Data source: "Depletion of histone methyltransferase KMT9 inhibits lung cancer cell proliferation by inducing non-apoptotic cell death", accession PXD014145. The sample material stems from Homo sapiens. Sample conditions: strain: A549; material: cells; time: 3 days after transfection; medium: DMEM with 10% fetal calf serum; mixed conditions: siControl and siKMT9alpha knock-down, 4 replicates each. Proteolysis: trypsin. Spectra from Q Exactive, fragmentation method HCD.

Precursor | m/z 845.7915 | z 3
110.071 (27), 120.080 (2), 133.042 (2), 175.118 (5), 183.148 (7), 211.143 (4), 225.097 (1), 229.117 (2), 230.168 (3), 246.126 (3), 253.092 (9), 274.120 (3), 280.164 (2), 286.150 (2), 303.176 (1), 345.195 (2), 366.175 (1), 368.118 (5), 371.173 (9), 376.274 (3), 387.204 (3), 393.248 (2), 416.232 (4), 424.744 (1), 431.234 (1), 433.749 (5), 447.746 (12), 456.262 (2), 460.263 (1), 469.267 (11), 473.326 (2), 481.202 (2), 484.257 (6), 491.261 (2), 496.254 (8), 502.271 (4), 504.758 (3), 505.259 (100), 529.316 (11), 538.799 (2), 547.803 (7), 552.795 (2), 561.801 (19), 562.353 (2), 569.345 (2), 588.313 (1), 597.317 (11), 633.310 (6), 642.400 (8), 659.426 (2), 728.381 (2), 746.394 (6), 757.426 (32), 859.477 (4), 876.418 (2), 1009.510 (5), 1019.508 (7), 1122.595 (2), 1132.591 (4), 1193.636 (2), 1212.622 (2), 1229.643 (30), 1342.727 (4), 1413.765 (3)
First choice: (tmt)-DALLDHDLALPLC(cam)LLMAQQR
Confidence in the match: 0.99
Molecular formula: C108[13C]4H188N29[15N]O32S2 | Monoisotopic mass: 2534.3552 Da | Precursor error: -1.0 ppm | Precursor neutral mass: 2534.353 Da | Order taken from the database: none
Fragment matches: 175.118 (y1), 303.176 (y2), 431.234 (y3), 502.271 (y4), 633.310 (y5), 746.394 (y6), 859.477 (y7), 1019.508 (y8), 1132.591 (y9), 1229.643 (y10), 1342.727 (y11), 1413.765 (y12), 345.195 (b1), 416.232 (b2), 529.316 (b3), 642.400 (b4), 757.426 (b5), 447.746 (b6++), 1009.510 (b7), 505.259 (b7++), 1122.595 (b8), 561.801 (b8++), 1193.636 (b9), 597.317 (b9++), 286.150 (y2-NH3), 1212.622 (y10-NH3), 496.254 (b7-H2O++), 552.795 (b8-H2O++), 588.313 (b9-H2O++), 183.148 (internal LP-CO), 211.143 (internal LP), 225.097 (internal DH-CO), 229.117 (internal LD), 246.126 (internal LC(cam)-CO), 253.092 (internal DH), 274.120 (internal LC(cam)), 366.175 (internal LDH), 368.118 (internal DHD), 371.173 (internal PLC(cam)), 387.204 (internal LC(cam)L), 481.202 (internal LDHD), 484.257 (internal LPLC(cam)), 728.381 (internal PLC(cam)LLM), 110.071 (H immonium), 133.042 (C(cam) immonium), 230.168 (intact tag)